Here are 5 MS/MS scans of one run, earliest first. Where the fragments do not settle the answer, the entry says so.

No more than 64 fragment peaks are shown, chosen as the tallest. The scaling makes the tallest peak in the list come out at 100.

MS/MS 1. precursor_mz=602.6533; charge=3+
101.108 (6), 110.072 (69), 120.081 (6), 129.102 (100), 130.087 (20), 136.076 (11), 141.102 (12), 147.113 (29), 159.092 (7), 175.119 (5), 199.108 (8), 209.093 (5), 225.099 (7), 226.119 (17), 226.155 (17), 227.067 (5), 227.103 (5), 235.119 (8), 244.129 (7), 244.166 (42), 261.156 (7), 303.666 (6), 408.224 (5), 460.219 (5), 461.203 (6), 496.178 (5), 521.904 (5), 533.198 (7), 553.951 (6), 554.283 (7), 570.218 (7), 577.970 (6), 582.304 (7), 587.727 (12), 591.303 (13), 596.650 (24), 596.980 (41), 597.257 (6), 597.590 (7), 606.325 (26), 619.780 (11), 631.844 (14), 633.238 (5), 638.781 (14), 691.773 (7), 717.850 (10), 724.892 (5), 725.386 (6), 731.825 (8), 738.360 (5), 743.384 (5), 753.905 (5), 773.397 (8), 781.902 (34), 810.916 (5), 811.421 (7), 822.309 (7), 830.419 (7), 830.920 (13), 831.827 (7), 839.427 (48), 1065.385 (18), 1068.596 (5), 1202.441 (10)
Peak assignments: 147.113 = y1 +K; 244.166 = y2 +P; 1068.596 = y8; 631.844 = y9++ +H[Carbamidomethyl]; 724.892 = y11++ +SV; 839.427 = y13++ +DN; 244.129 = b2 +KD; 738.360 = b6; 717.850 = b11++; 781.902 = b12++ +K; 830.419 = b13++ +P; 129.102 = y1-H2O; 130.087 = y1-NH3; 226.155 = y2-H2O; 773.397 = y12-NH3++; 830.920 = y13-NH3++; 226.119 = b2-H2O; 227.103 = b2-NH3; 101.108 = a1; 596.650 = precursor-H2O+++; 596.980 = precursor-NH3+++; 110.072 = immonium H; 159.092 = immonium W
Assignment: KDNSVH[Carbamidomethyl]WERPQKPK
Confidence: 0.90
Formula: C79H124N26O23
Monoisotopic mass: 1804.9333 Da
Matched intensity: 62%
Bonds covered: 8 of 13
From protein: Alpha-2-macroglobulin (A2M, P01023)
Protein's organism: Homo sapiens

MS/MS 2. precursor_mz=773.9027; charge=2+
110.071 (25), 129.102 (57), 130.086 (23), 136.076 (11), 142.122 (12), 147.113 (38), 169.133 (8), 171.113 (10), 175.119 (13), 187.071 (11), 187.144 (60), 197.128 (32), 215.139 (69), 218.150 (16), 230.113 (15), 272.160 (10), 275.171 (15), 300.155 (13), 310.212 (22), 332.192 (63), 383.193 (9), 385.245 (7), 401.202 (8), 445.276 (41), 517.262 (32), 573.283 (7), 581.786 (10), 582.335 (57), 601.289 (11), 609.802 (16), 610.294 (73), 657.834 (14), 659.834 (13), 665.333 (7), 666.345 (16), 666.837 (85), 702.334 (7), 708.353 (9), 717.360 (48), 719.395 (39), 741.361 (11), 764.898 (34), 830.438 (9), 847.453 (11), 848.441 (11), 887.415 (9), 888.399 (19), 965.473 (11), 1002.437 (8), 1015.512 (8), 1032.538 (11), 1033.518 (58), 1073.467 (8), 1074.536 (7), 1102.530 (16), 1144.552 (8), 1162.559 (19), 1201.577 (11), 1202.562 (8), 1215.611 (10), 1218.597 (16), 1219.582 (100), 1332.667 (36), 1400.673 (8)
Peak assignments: 147.113 = y1 +K; 218.150 = y2 +A; 275.171 = y3 +G; 332.192 = y4 +G; 445.276 = y5 +L; 582.335 = y6 +H; 719.395 = y7 +H; 847.453 = y8 +Q; 1033.518 = y10 +GQ[Deamidated]; 517.262 = y10++; 1162.559 = y11 +E; 581.786 = y11++; 1219.582 = y12 +G; 610.294 = y12++; 1332.667 = y13 +I; 666.837 = y13++; 717.360 = y14++ +T; 215.139 = b2 +LT; 385.245 = b4 +IG; 965.473 = b9; 1102.530 = b10 +H; 1215.611 = b11 +L; 665.333 = b13++ +GG; 129.102 = y1-H2O; 130.086 = y1-NH3; 1144.552 = y11-H2O; 1201.577 = y12-H2O; 1202.562 = y12-NH3; 601.289 = y12-H2O++; 657.834 = y13-H2O++; 708.353 = y14-H2O++; 197.128 = b2-H2O; 310.212 = b3-H2O; 187.144 = a2; 1074.536 = a10; 764.898 = precursor-H2O++; 171.113 = int. IG; 187.071 = int. GE; 272.160 = int. TIG; 300.155 = int. IGE; 401.202 = int. TIGE; 110.071 = immonium H
Assignment: LTIGEGQ[Deamidated]QHHLGGAK
Confidence: 0.70
Competing matches: LTIGEGQQ[Deamidated]HHLGGAK, probability 0.25
Same sequence; the site is what is uncertain.
From protein: Fibrinogen gamma chain (FGG, P02679)
Protein's organism: Homo sapiens

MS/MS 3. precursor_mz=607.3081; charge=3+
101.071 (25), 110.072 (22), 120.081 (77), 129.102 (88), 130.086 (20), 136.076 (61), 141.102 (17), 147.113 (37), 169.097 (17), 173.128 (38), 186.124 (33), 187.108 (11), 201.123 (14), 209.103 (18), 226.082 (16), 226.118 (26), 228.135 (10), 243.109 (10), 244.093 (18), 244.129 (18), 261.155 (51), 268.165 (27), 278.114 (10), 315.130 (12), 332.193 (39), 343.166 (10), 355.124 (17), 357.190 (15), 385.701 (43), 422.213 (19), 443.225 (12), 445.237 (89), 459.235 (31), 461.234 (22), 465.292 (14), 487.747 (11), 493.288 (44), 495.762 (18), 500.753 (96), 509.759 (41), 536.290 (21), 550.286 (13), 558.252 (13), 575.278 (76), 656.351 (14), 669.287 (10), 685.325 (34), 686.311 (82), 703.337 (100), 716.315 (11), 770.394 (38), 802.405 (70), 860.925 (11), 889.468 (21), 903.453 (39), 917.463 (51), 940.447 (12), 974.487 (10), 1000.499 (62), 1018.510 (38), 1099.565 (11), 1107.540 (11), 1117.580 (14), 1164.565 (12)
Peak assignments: 147.113 = y1 +K; 261.155 = y2 +N; 332.193 = y3 +A; 461.234 = y4 +E; 575.278 = y5 +N; 703.337 = y6 +Q; 802.405 = y7 +V; 903.453 = y8 +T; 1107.540 = y10 +GF; 1164.565 = y11 +G; 493.288 = b4; 656.351 = b5 +Y; 357.190 = b6++ +G; 770.394 = b7 +G; 385.701 = b7++; 917.463 = b8 +F; 459.235 = b8++; 1018.510 = b9 +T; 509.759 = b9++; 1117.580 = b10 +V; 130.086 = y1-NH3; 244.129 = y2-NH3; 443.225 = y4-H2O; 558.252 = y5-NH3; 685.325 = y6-H2O; 686.311 = y6-NH3; 343.166 = y6-H2O++; 268.165 = b2-NH3; 1000.499 = b9-H2O; 500.753 = b9-H2O++; 1099.565 = b10-H2O; 550.286 = b10-H2O++; 129.102 = a1; 465.292 = a4; 889.468 = a8; 173.128 = int. TV-CO; 201.123 = int. TV; 209.103 = int. AH; 226.082 = int. NE-H2O; 228.135 = int. VQ; 243.109 = int. QN; 244.093 = int. NE; 278.114 = int. YGG; 315.130 = int. NEA; 101.071 = immonium Q; 110.072 = immonium H; 120.081 = immonium F; 136.076 = immonium Y
Assignment: [Carbamidomethyl]-VKAHYGGFTVQNEANK
Confidence: 0.40
Competing matches: VK[Carbamidomethyl]AHYGGFTVQNEANK, probability 0.30
Same sequence; the site is what is uncertain.

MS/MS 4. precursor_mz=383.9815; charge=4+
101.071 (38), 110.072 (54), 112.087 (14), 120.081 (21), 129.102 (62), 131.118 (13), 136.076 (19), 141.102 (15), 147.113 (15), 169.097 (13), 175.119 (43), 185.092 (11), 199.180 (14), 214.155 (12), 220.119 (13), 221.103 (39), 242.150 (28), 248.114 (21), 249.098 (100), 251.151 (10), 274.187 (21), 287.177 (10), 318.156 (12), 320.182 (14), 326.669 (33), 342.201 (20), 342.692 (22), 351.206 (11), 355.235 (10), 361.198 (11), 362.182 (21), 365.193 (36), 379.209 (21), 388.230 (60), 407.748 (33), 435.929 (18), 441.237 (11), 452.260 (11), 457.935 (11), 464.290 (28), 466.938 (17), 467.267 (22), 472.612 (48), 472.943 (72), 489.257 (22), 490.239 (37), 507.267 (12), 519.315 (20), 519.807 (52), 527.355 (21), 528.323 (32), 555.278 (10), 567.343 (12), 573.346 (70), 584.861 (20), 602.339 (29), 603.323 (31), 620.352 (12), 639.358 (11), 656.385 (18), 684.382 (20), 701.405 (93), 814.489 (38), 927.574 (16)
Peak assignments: 175.119 = y1 +R; 274.187 = y2 +V; 388.230 = y3 +N; 573.346 = y4 +K[Carbamidomethyl]; 287.177 = y4++; 701.405 = y5 +Q; 351.206 = y5++; 814.489 = y6 +L; 407.748 = y6++; 927.574 = y7 +L; 464.290 = y7++; 528.323 = y8++ +Q; 584.861 = y9++ +I; 435.929 = y10+++ +H; 365.193 = b3 +VQH; 684.382 = y5-NH3; 342.692 = y5-NH3++; 519.807 = y8-NH3++; 355.235 = int. IQL; 379.209 = int. QHI; 507.267 = int. QHIQ; 101.071 = immonium Q; 110.072 = immonium H; 112.087 = immonium R-NH3
Assignment: VQHIQLLQK[Carbamidomethyl]NVR
Confidence: 0.90
Formula: C67H117N23O18
Monoisotopic mass: 1531.8947 Da
Matched intensity: 45%
Bonds covered: 10 of 11
From protein: Fibrinogen alpha chain (FGA, P02671)
Protein's organism: Homo sapiens

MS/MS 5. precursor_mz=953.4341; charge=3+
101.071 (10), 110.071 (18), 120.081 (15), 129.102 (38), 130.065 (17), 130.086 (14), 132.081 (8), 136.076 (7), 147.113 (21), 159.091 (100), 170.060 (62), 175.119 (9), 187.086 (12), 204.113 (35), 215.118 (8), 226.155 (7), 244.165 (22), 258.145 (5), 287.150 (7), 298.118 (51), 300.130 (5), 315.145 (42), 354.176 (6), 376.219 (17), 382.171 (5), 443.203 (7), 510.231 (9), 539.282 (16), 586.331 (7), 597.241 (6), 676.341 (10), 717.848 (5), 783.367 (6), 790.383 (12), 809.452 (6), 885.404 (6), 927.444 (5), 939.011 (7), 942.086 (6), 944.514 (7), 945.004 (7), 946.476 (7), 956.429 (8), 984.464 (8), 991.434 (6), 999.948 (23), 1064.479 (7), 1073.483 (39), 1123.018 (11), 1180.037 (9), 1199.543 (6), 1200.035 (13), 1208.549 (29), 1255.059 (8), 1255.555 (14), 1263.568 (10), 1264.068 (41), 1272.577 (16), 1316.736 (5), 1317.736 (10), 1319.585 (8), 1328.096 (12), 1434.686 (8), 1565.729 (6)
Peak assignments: 147.113 = y1 +K; 376.219 = y3 +TQ; 539.282 = y4 +Y; 676.341 = y5 +H; 790.383 = y6 +N; 984.464 = y7 +H[Carbamidomethyl]; 1434.686 = y11; 717.848 = y11++; 1565.729 = y12 +M; 783.367 = y12++; 956.429 = y15++ +C[Carbamidomethyl]SV; 999.948 = y16++ +S; 1073.483 = y17++ +F; 1123.018 = y18++ +V; 1180.037 = y19++ +N; 1208.549 = y20++ +G; 1272.577 = y21++ +Q; 315.145 = b2 +WQ; 443.203 = b3 +Q; 129.102 = y1-H2O; 130.086 = y1-NH3; 258.145 = y2-NH3; 991.434 = y16-NH3++; 1064.479 = y17-H2O++; 1199.543 = y20-H2O++; 1200.035 = y20-NH3++; 1263.568 = y21-H2O++; 1264.068 = y21-NH3++; 1328.096 = y22-NH3++; 298.118 = b2-NH3; 597.241 = b5-NH3; 287.150 = a2; 300.130 = int. QGN; 101.071 = immonium Q; 110.071 = immonium H; 120.081 = immonium F; 136.076 = immonium Y; 159.091 = immonium W
Assignment: WQQGNVFSC[Carbamidomethyl]SVMHEALH[Carbamidomethyl]NHYTQK
Confidence: 0.35
Competing matches: WQQGNVFSC[Carbamidomethyl]SVMH[Carbamidomethyl]EALHNHYTQK, probability 0.30; WQQGNVFSC[Carbamidomethyl]SVMHE[Carbamidomethyl]ALHNHYTQK, probability 0.10
Same sequence; the site is what is uncertain.

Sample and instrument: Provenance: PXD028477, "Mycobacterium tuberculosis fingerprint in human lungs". The study's record names Homo sapiens and Mycobacterium tuberculosis H37Rv. Experimental condition: material: exhaled breath condensate; extract: total protein, trypsin digest. The digesting enzyme was trypsin. Acquisition was done on Q Exactive HF-X.